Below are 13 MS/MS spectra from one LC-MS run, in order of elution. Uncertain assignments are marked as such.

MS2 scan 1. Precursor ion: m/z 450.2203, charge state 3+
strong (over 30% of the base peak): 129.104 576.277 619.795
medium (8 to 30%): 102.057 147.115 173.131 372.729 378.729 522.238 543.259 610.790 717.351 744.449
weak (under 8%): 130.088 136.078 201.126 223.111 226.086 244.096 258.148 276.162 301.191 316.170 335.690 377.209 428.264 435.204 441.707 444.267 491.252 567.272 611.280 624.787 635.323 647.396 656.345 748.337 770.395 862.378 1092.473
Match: ETIEEQQSQEK
Match confidence: 60%
Other possibilities: anything else (prob. 40%)
Explained peaks: a1 (102.057) | y1-NH3 (130.088) | y1 (147.115) | y2-H2O (258.148) | y4 (491.252)

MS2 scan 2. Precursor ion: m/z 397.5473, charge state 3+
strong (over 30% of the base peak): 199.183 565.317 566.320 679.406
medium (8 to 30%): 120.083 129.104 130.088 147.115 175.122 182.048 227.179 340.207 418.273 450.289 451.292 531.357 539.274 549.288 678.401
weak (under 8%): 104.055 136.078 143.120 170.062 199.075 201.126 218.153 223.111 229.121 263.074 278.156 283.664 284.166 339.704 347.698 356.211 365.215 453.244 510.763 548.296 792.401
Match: LGDIDKEAAMK
Match confidence: 90%
Modified residues: none | Bond coverage: 6 of 10 | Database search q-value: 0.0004
Explained peaks: imm M (104.055) | y1-H2O (129.104) | y1-NH3 (130.088) | a2 (143.120) | y1 (147.115) | y2 (278.156) | y8^2 (453.244) | y9^2 (510.763) | y10^2 (539.274) | y7 (792.401)

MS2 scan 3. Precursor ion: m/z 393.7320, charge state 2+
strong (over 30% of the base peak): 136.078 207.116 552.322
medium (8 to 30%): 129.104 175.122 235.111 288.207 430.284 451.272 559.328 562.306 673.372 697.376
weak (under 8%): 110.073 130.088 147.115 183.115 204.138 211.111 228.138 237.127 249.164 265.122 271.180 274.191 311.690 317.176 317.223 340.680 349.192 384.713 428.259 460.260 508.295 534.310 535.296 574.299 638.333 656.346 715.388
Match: LNEGVRV
Match confidence: 90%
Modified residues: none | Bond coverage: 4 of 6 | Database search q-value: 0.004 | Protein match: ABC transporter ATP-binding protein (oppD, A0A1D2K3E4) | Location: 345-351 | Organism: Brochothrix thermosphacta
Explained peaks: b2-NH3 (211.111) | b2 (228.138) | y2 (274.191) | y4 (430.284) | y5 (559.328) | y6-NH3 (656.346) | y6 (673.372)

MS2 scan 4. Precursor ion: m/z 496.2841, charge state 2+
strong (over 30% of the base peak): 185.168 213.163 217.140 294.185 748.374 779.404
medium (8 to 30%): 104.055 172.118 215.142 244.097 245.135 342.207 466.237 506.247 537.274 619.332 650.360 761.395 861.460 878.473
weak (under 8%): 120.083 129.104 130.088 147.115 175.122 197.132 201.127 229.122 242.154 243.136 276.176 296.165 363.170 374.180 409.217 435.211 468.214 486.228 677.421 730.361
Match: LVEIAGDFK
Match confidence: 99%
Modified residues: none | Bond coverage: 8 of 8 | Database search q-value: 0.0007 | Protein match: Anaerobic ribonucleoside-triphosphate reductase (nrdD, A0A291BWD3) | Location: 283-291 | Organism: Brochothrix thermosphacta
Explained peaks: imm F (120.083) | y1-H2O (129.104) | y1-NH3 (130.088) | y1 (147.115) | a2 (185.168) | int VE-CO (201.127) | b2 (213.163) | int EI-CO (215.142) | int VE (229.122) | int IAG (242.154) | int EI (243.136) | int AGD (244.097) | y2-H2O (276.176) | y2 (294.185) | b3 (342.207) | y3 (409.217) | y4 (466.237) | y5 (537.274) | y6 (650.360) | y7-H2O (761.395) | y7 (779.404) | y8 (878.473)
Further peaks fit a co-eluting peptide: MIELAMER (2+, m/z 496.76): y1 (175.122) | b2 (245.135) | b3 (374.180) | y3 (435.211) | y4 (506.247) | y5 (619.332) | y6 (748.374) | y7 (861.460)

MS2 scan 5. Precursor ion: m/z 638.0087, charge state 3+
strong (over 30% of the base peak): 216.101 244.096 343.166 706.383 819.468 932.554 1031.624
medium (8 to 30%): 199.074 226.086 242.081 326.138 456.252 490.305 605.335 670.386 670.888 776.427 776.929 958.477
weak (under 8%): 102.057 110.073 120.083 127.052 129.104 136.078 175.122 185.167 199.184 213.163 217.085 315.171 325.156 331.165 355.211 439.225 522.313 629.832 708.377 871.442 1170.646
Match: EKLIENNISYADIYAR
Match confidence: 90%
Modified residues: none | Bond coverage: 5 of 15 | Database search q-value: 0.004
Explained peaks: a1 (102.057) | imm Y (136.078) | y1 (175.122) | y4 (522.313) | b11-NH3^2 (629.832) | y6 (708.377) | y7 (871.442) | y8 (958.477)
Further peaks fit a co-eluting peptide: NEVLLTDTTLR (2+, m/z 637.86): b2 (244.096) | b3 (343.166) | b4 (456.252) | y4 (490.305) | y5 (605.335) | b6 (670.386) | y6 (706.383) | y7 (819.468) | y8 (932.554) | y9 (1031.624)

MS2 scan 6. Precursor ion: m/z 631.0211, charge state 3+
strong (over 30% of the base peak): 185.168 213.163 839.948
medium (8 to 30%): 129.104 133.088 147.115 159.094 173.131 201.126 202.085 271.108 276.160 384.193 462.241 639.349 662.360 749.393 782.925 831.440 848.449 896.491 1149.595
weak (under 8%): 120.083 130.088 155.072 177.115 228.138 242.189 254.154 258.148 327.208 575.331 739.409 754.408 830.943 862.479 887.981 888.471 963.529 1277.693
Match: VLNSSLKGETLSSLWEK
Match confidence: 99%
Modified residues: none | Bond coverage: 14 of 16 | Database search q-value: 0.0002 | Protein match: Mannose-6-phosphate isomerase (manA, A0A1D2LZA3) | Location: 50-66 | Organism: Brochothrix thermosphacta
Explained peaks: y1-H2O (129.104) | y1-NH3 (130.088) | y1 (147.115) | imm W (159.094) | int SL-CO (173.131) | a2 (185.168) | int SL (201.126) | int NS (202.085) | b2 (213.163) | int LN (228.138) | int LK (242.189) | y2-H2O (258.148) | y2 (276.160) | b3 (327.208) | y3 (462.241) | y4 (575.331) | y11^2 (639.349) | y5 (662.360) | y13^2 (739.409) | y6 (749.393) | y14^2 (782.925) | y15-H2O^2 (830.943) | y15-NH3^2 (831.440) | y15^2 (839.948) | y7 (862.479) | y16-NH3^2 (887.981) | y16^2 (896.491) | y8 (963.529) | y10 (1149.595) | y11 (1277.693)

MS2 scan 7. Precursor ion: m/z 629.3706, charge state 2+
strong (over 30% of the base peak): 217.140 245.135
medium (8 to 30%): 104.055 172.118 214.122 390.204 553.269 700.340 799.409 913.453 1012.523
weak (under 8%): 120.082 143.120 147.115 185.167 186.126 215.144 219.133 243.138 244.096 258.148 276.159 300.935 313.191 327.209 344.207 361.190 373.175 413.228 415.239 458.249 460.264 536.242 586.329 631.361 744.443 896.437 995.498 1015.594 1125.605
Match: LETGIISAALNR
Match confidence: 90%
Modified residues: none | Bond coverage: 3 of 11 | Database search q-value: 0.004 | Protein match: Small ribosomal subunit biogenesis GTPase RsgA (rsgA, A0A1D2LHF2) | Location: 187-198 | Organism: Brochothrix thermosphacta
Explained peaks: b2 (243.138) | y6 (631.361) | y7 (744.443) | y10 (1015.594)

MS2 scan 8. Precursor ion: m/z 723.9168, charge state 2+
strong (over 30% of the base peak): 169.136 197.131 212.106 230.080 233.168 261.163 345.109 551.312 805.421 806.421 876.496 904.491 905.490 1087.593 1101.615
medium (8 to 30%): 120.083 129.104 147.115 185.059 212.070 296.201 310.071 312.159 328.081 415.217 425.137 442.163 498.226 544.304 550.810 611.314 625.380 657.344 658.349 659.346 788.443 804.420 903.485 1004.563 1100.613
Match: LFVPNPAYVAEVK
Match confidence: 90%
Modified residues: none | Bond coverage: 4 of 12 | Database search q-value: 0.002 | Protein match: Polyribonucleotide nucleotidyltransferase (pnp, A0A1D2KHP7) | Location: 234-246 | Organism: Brochothrix thermosphacta
Explained peaks: imm F (120.083) | y1 (147.115) | a2 (233.168) | b2 (261.163) | y12-H2O^2 (658.349) | y8 (876.496) | y10 (1087.593)

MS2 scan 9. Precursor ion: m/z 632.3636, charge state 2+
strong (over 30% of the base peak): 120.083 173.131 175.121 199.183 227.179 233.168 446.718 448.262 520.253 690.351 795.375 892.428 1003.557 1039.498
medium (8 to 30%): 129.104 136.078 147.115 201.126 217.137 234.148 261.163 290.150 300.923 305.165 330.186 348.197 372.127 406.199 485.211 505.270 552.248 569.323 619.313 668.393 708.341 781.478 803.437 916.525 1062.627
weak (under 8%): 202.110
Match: LFSLLANVGDSK
Match confidence: 90%
Modified residues: none | Bond coverage: 9 of 11 | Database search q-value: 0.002
Explained peaks: imm F (120.083) | y1-H2O (129.104) | y1 (147.115) | a2 (233.168) | y2 (234.148) | b2 (261.163) | b3-H2O (330.186) | b3 (348.197) | y4 (406.199) | y5 (505.270) | y6 (619.313) | y7 (690.351) | y8 (803.437) | y9 (916.525) | y10 (1003.557)
Further peaks fit a co-eluting peptide: IIFPSGVFDDR (2+, m/z 633.34): y1 (175.121) | b2 (227.179) | y2 (290.150) | y4 (552.248) | y6 (708.341) | y7 (795.375) | y8 (892.428) | y9 (1039.498)

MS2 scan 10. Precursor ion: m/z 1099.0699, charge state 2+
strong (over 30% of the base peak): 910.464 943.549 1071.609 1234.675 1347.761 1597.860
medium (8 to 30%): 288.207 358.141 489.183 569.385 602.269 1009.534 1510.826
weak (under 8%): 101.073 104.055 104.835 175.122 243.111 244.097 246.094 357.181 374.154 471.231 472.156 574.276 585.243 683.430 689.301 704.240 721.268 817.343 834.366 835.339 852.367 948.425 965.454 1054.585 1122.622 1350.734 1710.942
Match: IEQGGTNFDLIVPSDYTISK
Match confidence: 60%
Other possibilities: anything else (prob. 40%)
Explained peaks: y8 (910.464) | y9 (1009.534) | y10 (1122.622) | y12 (1350.734)

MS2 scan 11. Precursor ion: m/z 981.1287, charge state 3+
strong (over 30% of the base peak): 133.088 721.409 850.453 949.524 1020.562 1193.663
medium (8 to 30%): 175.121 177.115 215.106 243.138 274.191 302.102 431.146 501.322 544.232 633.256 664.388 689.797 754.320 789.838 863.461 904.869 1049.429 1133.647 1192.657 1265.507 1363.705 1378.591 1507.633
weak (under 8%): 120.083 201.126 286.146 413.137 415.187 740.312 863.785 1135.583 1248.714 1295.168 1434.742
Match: VDAFFHC[+57.0215]GDSELEADDIAVEGYNIVR
Match confidence: 99%
Modified residues: carbamidomethylation on C7 | Bond coverage: 16 of 25 | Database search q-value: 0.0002 | Protein match: Phosphoesterase (ysnB, A0A1D2KT03) | Location: 27-52 | Organism: Brochothrix thermosphacta
Explained peaks: imm F (120.083) | y1 (175.121) | b2 (215.106) | int EL (243.138) | y2 (274.191) | b3 (286.146) | int ADD (302.102) | int ADDI (415.187) | int EADD (431.146) | y4 (501.322) | b11^2 (633.256) | y5 (664.388) | b12^2 (689.797) | y6 (721.409) | b13^2 (754.320) | b14^2 (789.838) | y7 (850.453) | b16^2 (904.869) | y8 (949.524) | y9 (1020.562) | b9 (1049.429) | y10 (1133.647) | b11 (1265.507) | y12 (1363.705) | b12 (1378.591) | y13 (1434.742) | b13 (1507.633)

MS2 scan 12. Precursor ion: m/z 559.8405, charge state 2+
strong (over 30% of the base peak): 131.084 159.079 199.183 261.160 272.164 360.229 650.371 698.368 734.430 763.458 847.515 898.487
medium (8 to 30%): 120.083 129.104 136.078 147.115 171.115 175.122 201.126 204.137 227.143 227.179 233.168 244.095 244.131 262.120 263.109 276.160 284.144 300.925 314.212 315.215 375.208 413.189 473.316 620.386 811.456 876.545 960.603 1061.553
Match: SALINFIVGGK
Match confidence: 99%
Modified residues: none | Bond coverage: 9 of 10 | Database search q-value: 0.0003
Explained peaks: imm F (120.083) | y1-H2O (129.104) | a2 (131.084) | y1 (147.115) | b2 (159.079) | int LI-CO (199.183) | y2 (204.137) | int LI (227.179) | y3-NH3 (244.131) | y3 (261.160) | int NF (262.120) | b3 (272.164) | y4 (360.229) | int INF (375.208) | y5 (473.316) | y6 (620.386) | y7 (734.430) | y8 (847.515) | y9 (960.603)
Further peaks fit a co-eluting peptide: IGADFLYSLGTLHDR (3+, m/z 559.97): b2 (171.115) | y1 (175.122) | y6 (698.368) | y7 (811.456) | y8 (898.487) | y9 (1061.553)

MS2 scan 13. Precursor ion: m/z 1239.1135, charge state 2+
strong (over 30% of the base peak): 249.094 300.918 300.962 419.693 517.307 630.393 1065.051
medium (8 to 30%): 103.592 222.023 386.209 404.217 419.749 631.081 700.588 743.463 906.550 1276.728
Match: M[+15.9949]TTPSM[+15.9949]EDYIEQIYLLIEQK
Match confidence: 90%
Modified residues: oxidation on M1 and oxidation on M6 | Bond coverage: 7 of 19 | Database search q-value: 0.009 | Protein match: Manganese transport regulator (mntR, A0A1D2LA14) | Location: 1-20 | Organism: Brochothrix thermosphacta
Explained peaks: b2 (249.094) | y3-H2O (386.209) | y3 (404.217) | y4 (517.307) | y5 (630.393) | y6 (743.463) | y7 (906.550) | y10 (1276.728)

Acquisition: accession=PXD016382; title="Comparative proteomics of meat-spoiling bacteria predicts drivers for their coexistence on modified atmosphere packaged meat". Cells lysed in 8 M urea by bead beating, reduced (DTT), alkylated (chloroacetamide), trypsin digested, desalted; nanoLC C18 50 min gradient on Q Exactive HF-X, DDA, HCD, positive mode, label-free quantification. Sample conditions: material: bacterial cells; medium: meat simulation medium; time: exponential growth phase. Protease for the digest: trypsin. The spectra come from Q Exactive HF-X, and fragmentation was by HCD.